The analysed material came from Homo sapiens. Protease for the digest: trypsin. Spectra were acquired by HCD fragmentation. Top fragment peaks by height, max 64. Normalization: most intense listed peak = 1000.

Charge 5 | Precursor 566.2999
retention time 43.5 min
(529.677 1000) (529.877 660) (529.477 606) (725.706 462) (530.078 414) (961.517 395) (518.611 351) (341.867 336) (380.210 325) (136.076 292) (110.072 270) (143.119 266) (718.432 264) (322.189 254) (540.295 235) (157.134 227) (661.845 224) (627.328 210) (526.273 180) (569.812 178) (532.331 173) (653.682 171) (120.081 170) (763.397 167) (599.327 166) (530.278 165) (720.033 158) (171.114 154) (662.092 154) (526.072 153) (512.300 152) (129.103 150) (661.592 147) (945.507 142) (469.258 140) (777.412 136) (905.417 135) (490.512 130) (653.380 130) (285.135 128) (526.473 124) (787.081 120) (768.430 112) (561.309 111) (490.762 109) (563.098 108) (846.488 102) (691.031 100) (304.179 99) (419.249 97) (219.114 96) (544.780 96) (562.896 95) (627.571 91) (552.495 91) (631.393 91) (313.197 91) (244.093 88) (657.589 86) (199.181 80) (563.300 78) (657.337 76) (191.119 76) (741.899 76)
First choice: ALHFAISEYNKATKDDYYRRPLR - 99%
Modifications: none
Molecular formula: C128H195N37O36
Theoretical neutral mass: 2826.4565 Da
Error: +2.3 ppm
Organism: Homo sapiens
Observed mass: 2826.463 Da
Explained peaks:
y(21)(5+)+i	529.677
y(21)(5+)+2i	529.877
y(21)(5+)	529.477
y(17)(3+)	725.706
y(21)(5+)+3i	530.078
y(12)(3+)	518.611
y(7)(3+)	341.867
y(8)(3+)	380.210
immonium Y	136.076
immonium H	110.072
b(3)	322.189
b(5)	540.295
a(2)	157.134
y(9)(2+)	627.328
y(8)(2+)	569.812
y(15)(3+)	653.682
immonium F	120.081
y(18)(3+)	763.397
y(14)(3+)	599.327
y(7)(2+)	512.300
b(4)	469.258
y(12)(2+)	777.412
b(6)	653.380
y(19)(3+)	787.081
y(13)(3+)	561.309
precursor-NH3(5+)+i	563.098
b(3)-H2O	304.179
precursor-NH3(5+)	562.896
precursor-NH3(5+)+2i	563.300
y(11)(2+)	741.899